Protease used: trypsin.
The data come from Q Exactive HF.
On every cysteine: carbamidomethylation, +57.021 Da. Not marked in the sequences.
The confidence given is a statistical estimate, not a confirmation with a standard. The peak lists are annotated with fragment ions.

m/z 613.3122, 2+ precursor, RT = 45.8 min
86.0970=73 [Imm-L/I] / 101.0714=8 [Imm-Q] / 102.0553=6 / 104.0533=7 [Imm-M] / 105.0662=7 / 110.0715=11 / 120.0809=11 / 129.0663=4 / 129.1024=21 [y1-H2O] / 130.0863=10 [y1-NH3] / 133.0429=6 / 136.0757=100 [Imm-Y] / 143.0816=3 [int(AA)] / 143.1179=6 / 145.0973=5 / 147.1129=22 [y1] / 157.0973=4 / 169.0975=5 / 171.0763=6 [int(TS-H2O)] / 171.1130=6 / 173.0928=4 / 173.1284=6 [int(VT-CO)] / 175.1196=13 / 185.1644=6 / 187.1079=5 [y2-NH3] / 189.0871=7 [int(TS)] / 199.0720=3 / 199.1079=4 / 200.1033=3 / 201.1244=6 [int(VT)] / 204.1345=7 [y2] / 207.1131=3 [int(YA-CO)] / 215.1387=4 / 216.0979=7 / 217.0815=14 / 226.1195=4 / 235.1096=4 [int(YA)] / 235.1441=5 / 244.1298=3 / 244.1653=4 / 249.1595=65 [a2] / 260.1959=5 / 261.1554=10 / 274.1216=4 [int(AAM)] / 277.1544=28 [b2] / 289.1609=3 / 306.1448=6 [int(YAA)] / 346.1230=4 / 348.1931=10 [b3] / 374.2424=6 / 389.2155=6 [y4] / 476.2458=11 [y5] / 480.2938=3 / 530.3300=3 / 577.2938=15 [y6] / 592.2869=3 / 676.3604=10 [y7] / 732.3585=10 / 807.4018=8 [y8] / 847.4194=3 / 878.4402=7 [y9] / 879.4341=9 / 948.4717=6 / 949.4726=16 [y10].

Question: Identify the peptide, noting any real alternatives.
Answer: IYAAMVTSGQGK (confidence 90%)

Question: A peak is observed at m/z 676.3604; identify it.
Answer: The peak at m/z 676.3604 belongs to y7, i.e. the last 7 residues (VTSGQGK), charge 1+.

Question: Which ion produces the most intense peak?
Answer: The ion Imm-Y gives the peak at m/z 136.0757; it corresponds to the immonium ion of tyrosine.

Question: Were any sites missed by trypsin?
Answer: No missed sites.

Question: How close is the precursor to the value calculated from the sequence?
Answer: Against the calculated m/z of 613.3159, the error is -6.0 ppm.